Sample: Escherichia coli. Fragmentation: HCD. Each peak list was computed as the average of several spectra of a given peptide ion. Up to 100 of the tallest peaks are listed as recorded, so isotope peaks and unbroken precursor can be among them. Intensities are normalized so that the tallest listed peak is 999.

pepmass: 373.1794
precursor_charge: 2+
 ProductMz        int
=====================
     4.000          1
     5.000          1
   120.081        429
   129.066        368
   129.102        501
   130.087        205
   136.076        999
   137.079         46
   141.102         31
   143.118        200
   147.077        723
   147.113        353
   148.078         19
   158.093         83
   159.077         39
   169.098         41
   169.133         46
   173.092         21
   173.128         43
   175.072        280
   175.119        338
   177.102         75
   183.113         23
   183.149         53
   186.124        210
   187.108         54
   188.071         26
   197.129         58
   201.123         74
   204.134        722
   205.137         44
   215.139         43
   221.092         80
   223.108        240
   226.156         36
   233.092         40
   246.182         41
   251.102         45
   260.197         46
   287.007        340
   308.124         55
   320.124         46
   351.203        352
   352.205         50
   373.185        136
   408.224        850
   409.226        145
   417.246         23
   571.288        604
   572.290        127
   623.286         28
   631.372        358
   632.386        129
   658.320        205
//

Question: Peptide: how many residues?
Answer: 7 residues long.

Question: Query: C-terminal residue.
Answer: Lysine, i.e. K.

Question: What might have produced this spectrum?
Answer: SSYGFGK
Est. probability: 0.99

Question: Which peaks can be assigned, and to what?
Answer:
136.076 Imm-Y
408.224 y4
147.077 a2
204.134 y2
571.288 y5
129.102 y1-18
120.081 Imm-F
147.113 y1
351.203 y3
175.072 b2
223.108 int(SY-28)
186.124 y2-18
130.087 y1-17
658.320 y6
409.226 y4+i
373.185 parent(2+)
572.290 y5+i
221.092 int(YG)
308.124 int(SYG)
187.108 y2-17
352.205 y3+i
137.079 Imm-Y+i
320.124 b3-18
251.102 int(SY)
205.137 y2+i
233.092 int(SY-18)
148.078 a2+i

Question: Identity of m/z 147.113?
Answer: Ion y1 is the peak at m/z 147.113: the last residue (K), charge 1+.

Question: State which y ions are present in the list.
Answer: y1, y2, y3, y4, y5 and y6.

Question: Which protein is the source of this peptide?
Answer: Putative dehydratase subunit YjiM (yjiM, P39384), residues 83 to 89.

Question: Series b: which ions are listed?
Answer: b2.